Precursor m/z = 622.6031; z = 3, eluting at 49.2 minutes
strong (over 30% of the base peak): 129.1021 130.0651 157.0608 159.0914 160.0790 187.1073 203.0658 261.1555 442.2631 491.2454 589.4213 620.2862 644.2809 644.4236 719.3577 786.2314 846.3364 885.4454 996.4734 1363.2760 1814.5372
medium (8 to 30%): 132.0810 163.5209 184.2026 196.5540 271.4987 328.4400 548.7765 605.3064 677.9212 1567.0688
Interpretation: SDFSHSGQWDVETENK, 90%
Elemental formula: C79H112N22O31 | Monoisotopic mass: 1864.7864 Da | Error: +0.6 ppm | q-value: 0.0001 | Order not shown by the fragments: S1-D2, F3-Q8, W9-D10, T13-E14, N15-K16
Assignments: y1-18 129.1021; Imm-W 159.0914; b2 203.0658; y2 261.1555; y4 491.2454; y5 620.2862; y6 719.3577; b8 846.3364

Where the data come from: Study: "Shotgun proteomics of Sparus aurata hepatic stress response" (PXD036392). The sample under study is from Sparus aurata. Sample details: material: liver; trial: net handling; time: 45 days. The proteins underwent trypsin digestion. For these measurements the instrument was Q Exactive.